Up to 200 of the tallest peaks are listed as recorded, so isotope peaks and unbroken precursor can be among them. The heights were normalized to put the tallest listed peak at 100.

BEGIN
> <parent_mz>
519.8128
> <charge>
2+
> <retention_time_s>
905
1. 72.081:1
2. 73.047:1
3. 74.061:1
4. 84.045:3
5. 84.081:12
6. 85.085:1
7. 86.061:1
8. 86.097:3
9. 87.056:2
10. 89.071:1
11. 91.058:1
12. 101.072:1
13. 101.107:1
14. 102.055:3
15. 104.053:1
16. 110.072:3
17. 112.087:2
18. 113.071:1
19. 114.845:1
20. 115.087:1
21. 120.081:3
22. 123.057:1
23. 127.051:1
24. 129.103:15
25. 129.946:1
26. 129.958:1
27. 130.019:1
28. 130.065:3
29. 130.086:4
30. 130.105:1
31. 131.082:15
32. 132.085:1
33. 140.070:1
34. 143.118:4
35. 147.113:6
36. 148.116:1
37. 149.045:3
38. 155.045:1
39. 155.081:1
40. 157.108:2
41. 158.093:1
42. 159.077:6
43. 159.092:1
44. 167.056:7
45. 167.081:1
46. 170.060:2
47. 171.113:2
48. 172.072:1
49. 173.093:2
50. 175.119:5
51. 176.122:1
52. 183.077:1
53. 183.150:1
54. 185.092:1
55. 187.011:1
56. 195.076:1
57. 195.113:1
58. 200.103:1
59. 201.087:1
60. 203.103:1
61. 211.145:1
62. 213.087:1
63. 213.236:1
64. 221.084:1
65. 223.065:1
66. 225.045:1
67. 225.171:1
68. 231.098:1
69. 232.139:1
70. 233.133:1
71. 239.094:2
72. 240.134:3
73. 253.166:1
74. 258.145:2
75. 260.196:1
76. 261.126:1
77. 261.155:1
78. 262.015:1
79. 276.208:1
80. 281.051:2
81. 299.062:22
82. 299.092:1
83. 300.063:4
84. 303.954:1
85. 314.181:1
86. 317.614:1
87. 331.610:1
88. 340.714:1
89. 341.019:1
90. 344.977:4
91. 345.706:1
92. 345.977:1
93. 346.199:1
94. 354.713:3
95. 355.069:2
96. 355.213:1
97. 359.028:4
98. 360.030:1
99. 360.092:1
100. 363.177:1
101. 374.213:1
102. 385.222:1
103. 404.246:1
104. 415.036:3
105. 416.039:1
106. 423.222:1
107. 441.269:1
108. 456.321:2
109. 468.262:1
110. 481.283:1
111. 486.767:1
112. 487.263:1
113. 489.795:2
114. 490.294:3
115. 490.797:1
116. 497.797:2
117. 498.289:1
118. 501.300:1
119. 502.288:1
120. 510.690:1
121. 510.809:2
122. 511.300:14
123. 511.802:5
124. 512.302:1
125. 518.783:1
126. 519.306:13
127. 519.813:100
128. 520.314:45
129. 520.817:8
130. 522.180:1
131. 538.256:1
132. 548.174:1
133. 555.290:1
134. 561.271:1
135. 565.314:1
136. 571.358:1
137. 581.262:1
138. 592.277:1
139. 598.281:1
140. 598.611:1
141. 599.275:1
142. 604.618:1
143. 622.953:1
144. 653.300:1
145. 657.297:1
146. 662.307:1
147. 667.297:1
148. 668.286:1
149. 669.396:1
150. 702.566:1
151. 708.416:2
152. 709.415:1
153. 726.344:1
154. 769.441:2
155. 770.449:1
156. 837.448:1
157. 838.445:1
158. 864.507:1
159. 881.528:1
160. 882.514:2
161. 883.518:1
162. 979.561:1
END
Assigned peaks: y1 +R (175.12), y2 +G (232.14), y7 2+ (385.22), y8 +I (882.51), b5 (571.36), b6 +H (708.42), b6 2+ (354.71), b7 2+ +V (404.25), b8 +G (864.51), y1-H2O (157.11), y1-NH3 (158.09), y3-NH3 (314.18), b2-NH3 (253.17), b6-H2O 2+ (345.71), b6-NH3 2+ (346.20), parent-H2O 2+ (510.81), parent-NH3 2+ (511.30), parent 2+ (519.81), imm(V) (72.08), imm(T) (74.06), imm(L/I) (86.10), imm(H) (110.07), imm(R-NH3) (112.09), y1 13C (176.12), b6 2+ 13C (355.21), parent-NH3 2+ 13C (511.80), parent-NH3 2+ 13C2 (512.30), parent 2+ 13C (520.31), parent 2+ 13C2 (520.82), b6 13C (709.42), y8 13C (883.52)
Plausible peptides: {"RITISHVGR": "99%"}
Mods: none
Chemical formula: C44H79N17O12
Calculated mass: 1037.6094 Da
Error: +1.6 ppm
Matched intensity: 47%
Cleavages seen: 6 of 8
Taxon: Mus musculus
Order not fixed by the main ion series: T3-S5

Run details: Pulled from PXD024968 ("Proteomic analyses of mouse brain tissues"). The material is from Mus musculus. The proteins underwent trypsin digestion. The fragmentation method was HCD, and the measurements were made on Q Exactive HF.